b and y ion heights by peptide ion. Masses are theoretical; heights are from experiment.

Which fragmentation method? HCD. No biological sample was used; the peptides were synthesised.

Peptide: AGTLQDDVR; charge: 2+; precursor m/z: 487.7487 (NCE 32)
129.066; 60 b2 | 175.119; 120 y1 | 230.114; 280 b3 | 274.187; 949 y2
316.654; 30 y5++ | 343.198; 30 b4 | 373.196; 90 y6++ | 389.214; 140 y3
504.241; 380 y4 | 632.300; 999 y5 | 745.384; 350 y6 | 846.432; 60 y7
903.453; 50 y8

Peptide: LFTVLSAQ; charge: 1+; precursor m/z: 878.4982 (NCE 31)
147.076; 329 y1 | 218.114; 438 y2 | 261.160; 534 b2 | 305.146; 233 y3
362.207; 999 b3 | 418.230; 315 y4 | 461.276; 630 b4

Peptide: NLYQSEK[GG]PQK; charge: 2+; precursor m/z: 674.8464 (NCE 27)
147.113; 80 y1 | 228.134; 569 b2 | 275.171; 20 y2 | 372.224; 599 y3
391.198; 440 b3 | 479.751; 50 y7++ | 519.256; 70 b4 | 561.283; 529 y8++
606.288; 40 b5 | 614.362; 200 y4 | 617.825; 170 y9++ | 735.331; 30 b6
743.405; 150 y5 | 830.437; 899 y6 | 958.495; 769 y7 | 977.469; 190 b7
1121.559; 999 y8 | 1202.580; 40 b9

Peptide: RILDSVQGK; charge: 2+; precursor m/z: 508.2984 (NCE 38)
147.113; 250 y1 | 204.134; 619 y2 | 270.192; 30 b2 | 293.171; 20 b5++
332.193; 120 y3 | 383.277; 90 b3 | 431.261; 20 y4 | 498.303; 839 b4
518.293; 60 y5 | 585.336; 999 b5 | 633.320; 20 y6 | 684.404; 589 b6
746.404; 20 y7 | 812.462; 260 b7 | 869.484; 100 b8

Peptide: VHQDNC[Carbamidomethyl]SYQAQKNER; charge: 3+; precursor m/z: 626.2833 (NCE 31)
175.119; 101 y1 | 237.135; 809 b2 | 304.162; 38 y2 | 365.193; 139 b3
373.201; 51 y6++ | 377.650; 25 b6++ | 418.204; 114 y3 | 437.230; 51 y7++
480.220; 25 b4 | 518.762; 51 y8++ | 546.299; 152 y4 | 562.278; 51 y9++
566.727; 25 b9++ | 594.263; 215 b5 | 602.246; 13 b10++ | 642.294; 51 y10++
674.358; 177 y5 | 699.315; 202 y11++ | 745.395; 354 y6 | 754.294; 38 b6
756.828; 329 y12++ | 820.858; 999 y13++ | 841.326; 89 b7 | 851.866; 13 b14++
873.454; 202 y7 | 889.387; 38 y14++ | 1004.389; 51 b8 | 1036.517; 76 y8
1123.549; 51 y9 | 1132.448; 25 b9 | 1203.485; 13 b10 | 1283.580; 13 y10

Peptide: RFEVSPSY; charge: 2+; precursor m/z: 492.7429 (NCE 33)
182.081; 450 y1 | 269.113; 130 y2 | 304.177; 30 b2 | 310.164; 30 b5++
366.166; 250 y3 | 433.219; 260 b3 | 453.198; 30 y4 | 532.288; 230 b4
619.320; 999 b5 | 716.373; 10 b6 | 803.405; 320 b7

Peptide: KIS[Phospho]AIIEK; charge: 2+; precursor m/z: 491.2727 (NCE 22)
147.113; 999 y1 | 242.186; 373 b2 | 276.155; 656 y2 | 389.239; 507 y3
409.185; 119 b3 | 480.222; 60 b4 | 502.324; 134 y4 | 573.361; 462 y5
593.306; 358 b5 | 706.390; 611 b6 | 740.359; 790 y6 | 835.432; 671 b7
853.443; 313 y7

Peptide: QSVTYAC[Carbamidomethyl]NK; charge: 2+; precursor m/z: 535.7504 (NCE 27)
147.113; 60 y1 | 216.098; 200 b2 | 261.156; 120 y2 | 315.166; 140 b3
328.147; 30 y5++ | 378.671; 150 y6++ | 416.214; 30 b4 | 421.186; 240 y3
428.205; 30 y7++ | 492.223; 839 y4 | 655.287; 879 y5 | 756.334; 999 y6
855.403; 390 y7 | 924.388; 40 b8 | 942.435; 180 y8

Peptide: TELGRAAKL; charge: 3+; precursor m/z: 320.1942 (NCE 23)
132.102; 120 y1 | 231.098; 180 b2 | 260.197; 50 y2 | 308.200; 300 y6++
364.742; 999 y7++ | 402.271; 10 y4 | 414.240; 10 b8++ | 429.264; 420 y8++
615.394; 280 y6

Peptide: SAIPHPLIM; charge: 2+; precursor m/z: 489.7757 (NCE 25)
150.058; 390 y1 | 159.076; 200 b2 | 263.142; 400 y2 | 272.160; 250 b3
358.708; 80 b7++ | 376.226; 80 y3 | 410.741; 90 y7++ | 473.279; 230 y4
707.391; 999 y6 | 716.409; 200 b7 | 820.475; 280 y7 | 829.493; 360 b8

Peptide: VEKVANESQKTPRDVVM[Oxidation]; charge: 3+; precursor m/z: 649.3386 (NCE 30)
166.053; 418 y1 | 229.118; 349 b2 | 265.122; 93 y2 | 357.213; 139 b3
456.282; 186 b4 | 481.260; 70 y8++ | 527.319; 46 b5 | 588.806; 93 y10++
607.822; 93 b11++ | 653.327; 46 y11++ | 710.348; 116 y12++ | 732.371; 418 y6
745.867; 743 y13++ | 770.404; 70 b7 | 791.913; 70 b14++ | 795.401; 929 y14++
833.419; 302 y7 | 841.447; 209 b15++ | 857.436; 23 b8 | 859.449; 999 y15++
890.981; 325 b16++ | 923.970; 209 y16++ | 961.514; 139 y8 | 985.495; 46 b9
1113.590; 23 b10

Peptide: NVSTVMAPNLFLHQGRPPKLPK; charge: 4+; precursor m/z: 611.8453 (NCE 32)
147.113; 90 y1 | 214.119; 370 b2 | 244.166; 270 y2 | 301.151; 60 b3
357.250; 50 y3 | 402.198; 30 b4 | 501.267; 30 b5 | 510.819; 20 y9++
579.349; 80 y10++ | 581.346; 350 y15+++ | 605.025; 100 y16+++ | 635.891; 110 y11++
648.705; 30 y17+++ | 679.450; 90 y6 | 709.425; 190 y12++ | 765.967; 110 y13++
800.397; 20 b8 | 822.988; 120 y14++ | 871.515; 999 y15++ | 892.573; 80 y8
907.033; 380 y16++ | 972.554; 420 y17++ | 1020.631; 80 y9 | 1022.088; 110 y18++
1157.690; 130 y10 | 1270.774; 50 y11 | 1417.843; 30 y12

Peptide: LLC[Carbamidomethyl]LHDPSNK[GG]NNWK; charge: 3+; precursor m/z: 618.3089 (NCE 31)
147.113; 190 y1 | 227.175; 290 b2 | 333.192; 140 y2 | 376.692; 30 b6++
387.206; 160 b3 | 402.212; 50 y5++ | 447.235; 100 y3 | 459.233; 30 y6++
551.275; 579 y8++ | 561.278; 210 y4 | 637.349; 50 b5 | 677.318; 430 y10++
703.846; 30 b11++ | 733.860; 210 y11++ | 752.376; 370 b6 | 803.416; 110 y5
813.876; 999 y12++ | 870.418; 509 y13++ | 917.459; 120 y6 | 1004.491; 100 y7
1101.544; 480 y8 | 1216.571; 170 y9